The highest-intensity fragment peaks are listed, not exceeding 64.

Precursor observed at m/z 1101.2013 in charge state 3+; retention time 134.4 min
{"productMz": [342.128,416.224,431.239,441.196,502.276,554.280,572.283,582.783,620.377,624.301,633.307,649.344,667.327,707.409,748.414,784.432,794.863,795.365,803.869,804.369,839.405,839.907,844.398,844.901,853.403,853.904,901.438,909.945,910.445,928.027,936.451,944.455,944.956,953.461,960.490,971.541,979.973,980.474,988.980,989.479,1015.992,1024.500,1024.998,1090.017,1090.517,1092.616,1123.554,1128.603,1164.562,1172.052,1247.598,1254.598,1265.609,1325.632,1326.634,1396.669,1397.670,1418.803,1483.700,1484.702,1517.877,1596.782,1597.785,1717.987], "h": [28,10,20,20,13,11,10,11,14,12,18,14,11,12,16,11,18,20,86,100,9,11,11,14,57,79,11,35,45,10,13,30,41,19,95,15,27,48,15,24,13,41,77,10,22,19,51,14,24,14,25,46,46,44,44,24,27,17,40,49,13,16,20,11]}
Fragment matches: {"y3 +HFK": 431.239, "y4 +A": 502.276, "y5 +F": 649.344, "y6 +V": 748.414, "y8 +PD": 960.490, "y9 +Y": 1123.554, "y10 +M": 1254.598, "y11 +A": 1325.632, "y12 +A": 1396.669, "y13 +S": 1483.700, "y14 +L": 1596.782, "b8": 936.451, "b10 +EV": 1164.562, "b10 2+": 582.783, "b11 +T": 1265.609, "b11 2+": 633.307, "b14 2+ +PED": 803.869, "b15 2+ +V": 853.403, "b16 2+ +L": 909.945, "b17 2+ +S": 953.461, "b18 2+ +A": 988.980, "b19 2+ +A": 1024.500, "b20 2+ +M": 1090.017, "b11-H2O": 1247.598, "b11-H2O 2+": 624.301, "b14-H2O 2+": 794.863, "b15-H2O 2+": 844.398, "b16-NH3 2+": 901.438, "b17-H2O 2+": 944.455, "b17-NH3 2+": 944.956, "b18-H2O 2+": 979.973, "b18-NH3 2+": 980.474, "b19-NH3 2+": 1015.992, "int. PED": 342.128, "int. PEDV": 441.196, "int. PEDVL": 554.280, "b14-H2O 2+ isotope": 795.365, "b14 2+ isotope": 804.369, "b15-H2O 2+ isotope": 844.901, "b15 2+ isotope": 853.904, "b16 2+ isotope": 910.445, "b18 2+ isotope": 989.479, "b19 2+ isotope": 1024.998, "b20 2+ isotope": 1090.517, "y11 isotope": 1326.634, "y12 isotope": 1397.670, "y13 isotope": 1484.702, "y14 isotope": 1597.785}
Matches:
- ELVDRHGEEVTPEDVLSAAMYPDVFAHFK (secure)
Modifications: none; Precursor error: +1.8 ppm; Matched intensity: 89%; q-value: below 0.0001; Taxon: Homo sapiens; Measured neutral mass: 3300.582 Da
Likely also present: FLSHSLVELLNQISPTFKK, charge 2, m/z 1101.12; its peaks: b5 572.283, y5 620.377, y6 707.409, b7 784.432

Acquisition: The study covers Homo sapiens and Mus musculus. Digestion was done with trypsin. Run on Q Exactive.